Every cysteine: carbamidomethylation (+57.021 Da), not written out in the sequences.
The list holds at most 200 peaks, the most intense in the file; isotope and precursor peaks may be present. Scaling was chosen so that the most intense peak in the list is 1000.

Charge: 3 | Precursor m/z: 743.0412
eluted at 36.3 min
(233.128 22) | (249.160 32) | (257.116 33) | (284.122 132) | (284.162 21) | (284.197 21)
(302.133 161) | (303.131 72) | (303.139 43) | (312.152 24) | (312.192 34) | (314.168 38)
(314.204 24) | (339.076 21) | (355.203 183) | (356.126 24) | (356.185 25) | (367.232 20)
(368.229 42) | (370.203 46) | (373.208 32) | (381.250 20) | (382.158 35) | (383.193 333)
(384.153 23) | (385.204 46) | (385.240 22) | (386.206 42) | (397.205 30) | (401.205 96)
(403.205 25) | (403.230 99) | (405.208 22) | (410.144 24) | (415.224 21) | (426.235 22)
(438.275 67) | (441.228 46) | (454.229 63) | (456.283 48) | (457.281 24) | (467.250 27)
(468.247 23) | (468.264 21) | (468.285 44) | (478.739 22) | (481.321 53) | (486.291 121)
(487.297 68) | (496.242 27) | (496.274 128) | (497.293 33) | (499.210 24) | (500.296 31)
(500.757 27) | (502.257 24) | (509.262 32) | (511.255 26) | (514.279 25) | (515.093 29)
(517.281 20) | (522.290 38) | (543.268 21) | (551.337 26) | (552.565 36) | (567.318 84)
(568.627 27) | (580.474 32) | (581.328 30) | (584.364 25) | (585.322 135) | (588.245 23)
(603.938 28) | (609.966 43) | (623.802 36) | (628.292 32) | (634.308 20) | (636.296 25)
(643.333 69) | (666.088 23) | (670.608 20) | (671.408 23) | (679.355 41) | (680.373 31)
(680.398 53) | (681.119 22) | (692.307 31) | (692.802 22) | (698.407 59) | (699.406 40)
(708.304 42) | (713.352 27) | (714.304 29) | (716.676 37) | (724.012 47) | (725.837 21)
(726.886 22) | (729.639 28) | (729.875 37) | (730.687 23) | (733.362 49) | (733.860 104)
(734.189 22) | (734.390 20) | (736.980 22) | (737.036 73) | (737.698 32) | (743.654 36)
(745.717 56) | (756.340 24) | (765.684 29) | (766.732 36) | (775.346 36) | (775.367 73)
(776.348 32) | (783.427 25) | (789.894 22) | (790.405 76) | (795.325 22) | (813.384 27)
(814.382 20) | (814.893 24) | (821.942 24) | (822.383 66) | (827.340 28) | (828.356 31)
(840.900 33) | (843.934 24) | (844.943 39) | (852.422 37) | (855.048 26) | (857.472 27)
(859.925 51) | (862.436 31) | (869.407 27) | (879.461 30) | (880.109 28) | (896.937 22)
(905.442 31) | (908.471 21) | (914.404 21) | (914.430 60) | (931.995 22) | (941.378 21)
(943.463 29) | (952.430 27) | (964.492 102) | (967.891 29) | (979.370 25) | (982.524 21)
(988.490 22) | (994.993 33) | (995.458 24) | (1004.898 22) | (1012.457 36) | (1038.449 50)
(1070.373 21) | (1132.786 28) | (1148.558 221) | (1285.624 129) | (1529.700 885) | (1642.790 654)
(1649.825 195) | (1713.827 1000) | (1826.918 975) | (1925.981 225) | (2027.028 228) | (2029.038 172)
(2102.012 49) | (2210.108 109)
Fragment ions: 284.122 [b3-H2O]; 284.197 [int. VLA]; 302.133 [b3]; 303.139 [b3 M+1]; 373.208 [a4]; 382.158 [int. PM[+15.9949]H]; 383.193 [b4-H2O]; 401.205 [b4]; 403.230 [y3]; 486.291 [a5]; 487.297 [a5 M+1]; 496.274 [b5-H2O]; 514.279 [b5]; 567.318 [b6-H2O]; 585.322 [b6]; 634.308 [y11-H2O 2+]; 680.398 [b7-H2O]; 698.407 [b7]; 699.406 [b7 M+1]; 708.304 [y12-NH3 2+]; 726.886 [b13 2+]; 737.036 [p-H2O 3+]; 756.340 [y13-H2O 2+]; 775.367 [y7]; 813.384 [y14-NH3 2+]; 905.442 [y16-NH3 2+]; 1148.558 [y10]; 1285.624 [y11]; 1529.700 [y13]; 1642.790 [y14]; 1649.825 [y15-CH4SO]; 1713.827 [y15]; 1826.918 [y16]; 1925.981 [y17]; 2027.028 [y18]
Peptide: AETVLALPM[+15.9949]HPYLGAEDQQK, 0.99
PTMs: oxidation on M9
Formula: C98H155N25O32S
Calculated mass: 2226.0991 Da
Matched intensity: 58%
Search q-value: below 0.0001
From protein: 3-amino-5-hydroxybenzoic acid synthase family (CCNA_03726, A0A0H3CCY7)
Position in protein: 357-376
Organism: Caulobacter vibrioides
Observed mass: 2226.102 Da
Order not fixed by the main ion series: A1-E2, P8-M9, P11-L13, G14-D17, Q18-K20

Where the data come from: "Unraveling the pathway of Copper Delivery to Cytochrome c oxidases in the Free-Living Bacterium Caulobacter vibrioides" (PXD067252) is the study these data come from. Source species: Caulobacter vibrioides NA1000. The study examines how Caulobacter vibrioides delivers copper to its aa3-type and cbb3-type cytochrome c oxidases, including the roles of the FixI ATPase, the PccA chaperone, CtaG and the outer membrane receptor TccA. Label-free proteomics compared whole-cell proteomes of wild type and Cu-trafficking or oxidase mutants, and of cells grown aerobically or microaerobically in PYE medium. The sample: strain: NA1000; material: whole cells. Proteolytic enzyme: trypsin. These spectra were measured on timsTOF Pro.